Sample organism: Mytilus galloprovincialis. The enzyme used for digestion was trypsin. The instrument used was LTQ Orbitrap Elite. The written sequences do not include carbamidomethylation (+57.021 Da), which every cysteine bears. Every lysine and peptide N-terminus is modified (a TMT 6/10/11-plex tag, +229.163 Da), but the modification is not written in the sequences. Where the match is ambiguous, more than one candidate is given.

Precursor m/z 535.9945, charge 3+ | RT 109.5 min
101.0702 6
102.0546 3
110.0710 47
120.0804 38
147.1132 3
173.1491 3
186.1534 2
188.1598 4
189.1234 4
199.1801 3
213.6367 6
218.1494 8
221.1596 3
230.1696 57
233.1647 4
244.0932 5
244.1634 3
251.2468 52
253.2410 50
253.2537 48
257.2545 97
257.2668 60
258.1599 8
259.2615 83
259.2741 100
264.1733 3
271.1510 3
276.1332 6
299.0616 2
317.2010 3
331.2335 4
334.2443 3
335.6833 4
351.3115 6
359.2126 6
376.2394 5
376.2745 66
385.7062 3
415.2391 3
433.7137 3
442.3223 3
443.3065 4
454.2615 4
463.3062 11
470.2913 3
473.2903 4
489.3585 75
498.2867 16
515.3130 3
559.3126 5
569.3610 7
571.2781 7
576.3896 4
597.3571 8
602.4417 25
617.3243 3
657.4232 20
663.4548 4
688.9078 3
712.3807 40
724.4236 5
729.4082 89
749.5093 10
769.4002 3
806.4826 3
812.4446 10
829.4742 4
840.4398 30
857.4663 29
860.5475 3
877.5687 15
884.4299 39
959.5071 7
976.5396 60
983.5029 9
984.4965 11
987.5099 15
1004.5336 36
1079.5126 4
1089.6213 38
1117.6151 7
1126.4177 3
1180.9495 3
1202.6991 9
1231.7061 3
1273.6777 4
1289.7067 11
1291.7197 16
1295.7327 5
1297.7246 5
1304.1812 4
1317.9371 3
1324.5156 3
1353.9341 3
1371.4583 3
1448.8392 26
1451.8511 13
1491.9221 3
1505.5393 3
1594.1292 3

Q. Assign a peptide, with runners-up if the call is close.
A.
#1 ERVDQFIIK - 0.99

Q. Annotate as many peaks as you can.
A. y1 = 376.2745, y2 = 489.3585, y3 = 602.4417, y4 = 749.5093, y5 = 877.5687, b1 = 359.2126, b2 = 515.3130, b2++ = 258.1599, b4 = 729.4082, b5 = 857.4663, b6 = 1004.5336, b7 = 1117.6151, b7++ = 559.3126, y5-NH3 = 860.5475, b2-NH3 = 498.2867, b3-NH3 = 597.3571, b4-NH3 = 712.3807, b5-NH3 = 840.4398, b6-NH3 = 987.5099, a5 = 829.4742, a6 = 976.5396, a7 = 1089.6213, imm. Q = 101.0702, imm. E = 102.0546, imm. F = 120.0804, intact tag = 230.1696

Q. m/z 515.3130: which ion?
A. At m/z 515.3130 the ion is b2, which denotes the first 2 residues (ER), charge 1+.

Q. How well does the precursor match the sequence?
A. Calculated m/z 535.9958 implies an error of -2.4 ppm.